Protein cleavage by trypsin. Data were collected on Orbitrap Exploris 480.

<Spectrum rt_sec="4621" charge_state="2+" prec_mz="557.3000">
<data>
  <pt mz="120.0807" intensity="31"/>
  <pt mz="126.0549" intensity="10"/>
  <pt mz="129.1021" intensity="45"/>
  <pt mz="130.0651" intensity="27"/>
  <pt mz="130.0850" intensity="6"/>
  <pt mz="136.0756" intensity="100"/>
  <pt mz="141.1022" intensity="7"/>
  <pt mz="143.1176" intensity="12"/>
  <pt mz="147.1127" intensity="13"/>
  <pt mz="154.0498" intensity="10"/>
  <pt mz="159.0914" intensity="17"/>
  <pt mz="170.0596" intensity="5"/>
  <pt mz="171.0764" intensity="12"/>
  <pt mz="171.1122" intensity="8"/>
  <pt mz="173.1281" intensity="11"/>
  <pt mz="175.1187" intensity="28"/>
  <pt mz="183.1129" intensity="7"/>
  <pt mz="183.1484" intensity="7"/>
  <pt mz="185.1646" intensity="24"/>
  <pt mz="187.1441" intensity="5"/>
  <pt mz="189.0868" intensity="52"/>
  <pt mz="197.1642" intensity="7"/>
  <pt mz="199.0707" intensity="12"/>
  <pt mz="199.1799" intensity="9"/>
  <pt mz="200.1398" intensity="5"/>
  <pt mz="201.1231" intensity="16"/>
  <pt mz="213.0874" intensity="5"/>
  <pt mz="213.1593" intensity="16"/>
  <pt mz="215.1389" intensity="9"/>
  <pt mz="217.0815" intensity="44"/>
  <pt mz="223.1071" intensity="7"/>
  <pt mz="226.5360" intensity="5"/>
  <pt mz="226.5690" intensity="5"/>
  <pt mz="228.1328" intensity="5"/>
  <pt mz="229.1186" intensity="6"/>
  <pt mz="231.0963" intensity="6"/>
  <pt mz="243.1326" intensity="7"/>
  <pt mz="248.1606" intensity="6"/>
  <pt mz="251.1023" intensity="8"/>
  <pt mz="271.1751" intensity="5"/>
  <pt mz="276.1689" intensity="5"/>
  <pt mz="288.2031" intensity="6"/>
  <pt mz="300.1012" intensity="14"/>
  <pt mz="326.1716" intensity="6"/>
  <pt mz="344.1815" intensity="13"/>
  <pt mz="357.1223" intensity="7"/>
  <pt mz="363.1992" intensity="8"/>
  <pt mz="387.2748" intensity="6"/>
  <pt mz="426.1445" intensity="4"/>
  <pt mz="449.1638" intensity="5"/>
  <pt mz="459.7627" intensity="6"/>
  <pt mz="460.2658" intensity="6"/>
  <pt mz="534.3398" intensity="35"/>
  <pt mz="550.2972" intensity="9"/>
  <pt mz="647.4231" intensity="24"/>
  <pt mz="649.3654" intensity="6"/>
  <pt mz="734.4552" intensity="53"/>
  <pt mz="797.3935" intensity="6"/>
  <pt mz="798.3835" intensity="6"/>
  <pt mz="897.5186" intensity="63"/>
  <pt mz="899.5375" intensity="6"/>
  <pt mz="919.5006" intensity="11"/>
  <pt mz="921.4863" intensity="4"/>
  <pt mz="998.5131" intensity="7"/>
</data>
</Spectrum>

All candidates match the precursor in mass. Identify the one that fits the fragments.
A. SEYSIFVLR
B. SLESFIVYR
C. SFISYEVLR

A - SEYSIFVLR. Count the b and y ions that match: 8 for A, 2 for B and 3 for C.

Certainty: 99%
Explained peaks: 136.0756 = immonium Y; 897.5186 = y7; 734.4552 = y6; 189.0868 = a2; 217.0815 = b2; 534.3398 = y4; 120.0807 = immonium F; 175.1187 = y1; 185.1646 = int. VL-CO; 647.4231 = y5; 213.1593 = int. VL; 201.1231 = int. SI; 199.0707 = b2-H2O; 173.1281 = int. SI-CO; 251.1023 = int. YS; 183.1129 = int. SI-H2O; 223.1071 = int. YS-CO; 288.2031 = y2; 387.2748 = y3; 449.1638 = b4-H2O; 271.1751 = y2-NH3